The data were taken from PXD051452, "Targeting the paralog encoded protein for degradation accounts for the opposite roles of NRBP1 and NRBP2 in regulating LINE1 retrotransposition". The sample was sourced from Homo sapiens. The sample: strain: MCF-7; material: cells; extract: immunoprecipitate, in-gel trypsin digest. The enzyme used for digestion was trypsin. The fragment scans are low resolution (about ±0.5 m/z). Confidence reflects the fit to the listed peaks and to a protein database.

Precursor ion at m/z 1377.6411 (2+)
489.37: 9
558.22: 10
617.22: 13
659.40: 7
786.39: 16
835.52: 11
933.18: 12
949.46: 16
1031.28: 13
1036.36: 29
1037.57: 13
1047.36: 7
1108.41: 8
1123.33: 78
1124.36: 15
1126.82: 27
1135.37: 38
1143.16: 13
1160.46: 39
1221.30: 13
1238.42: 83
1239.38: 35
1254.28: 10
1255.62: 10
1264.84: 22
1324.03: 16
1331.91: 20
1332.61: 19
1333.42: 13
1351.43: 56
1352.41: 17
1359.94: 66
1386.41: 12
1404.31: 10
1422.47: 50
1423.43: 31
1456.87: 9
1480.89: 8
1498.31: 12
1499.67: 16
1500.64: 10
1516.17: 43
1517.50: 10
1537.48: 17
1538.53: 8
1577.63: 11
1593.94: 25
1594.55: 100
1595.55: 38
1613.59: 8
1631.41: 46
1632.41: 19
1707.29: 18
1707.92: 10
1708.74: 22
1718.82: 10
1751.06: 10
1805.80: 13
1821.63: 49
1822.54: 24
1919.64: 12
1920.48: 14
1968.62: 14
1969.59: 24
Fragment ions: 617.22 (y5); 933.18 (b8); 949.46 (y8); 1036.36 (y9); 1047.36 (b9); 1123.33 (y10); 1124.36 (y10 iso1); 1135.37 (y21^2); 1160.46 (b10); 1221.30 (y11-17); 1238.42 (y11); 1239.38 (y11 iso1); 1264.84 (y23^2); 1351.43 (y12); 1352.41 (y12 iso1); 1386.41 (b13-17); 1422.47 (y13); 1423.43 (y13 iso1); 1537.48 (y14); 1538.53 (y14 iso1); 1594.55 (y15); 1595.55 (y15 iso1); 1613.59 (b15-18); 1631.41 (b15); 1632.41 (b15 iso1); 1821.63 (y17); 1822.54 (y17 iso1); 1919.64 (b18); 1920.48 (b18 iso1); 1968.62 (y18)
Rank 1: LLE[+14.0157]DGEDFNLGDALDSSNSMQTIQK, 0.40 / LLEDGE[+14.0157]DFNLGDALDSSNSMQTIQK, 0.25 / LLED[+14.0157]GEDFNLGDALDSSNSMQTIQK, 0.10 / LLEDGED[+14.0157]FNLGDALDSSNSMQTIQK, 0.10
These differ only in where the modification sits.
From protein: Keratin, type I cytoskeletal 18 (KRT18, P05783)
Organism: Homo sapiens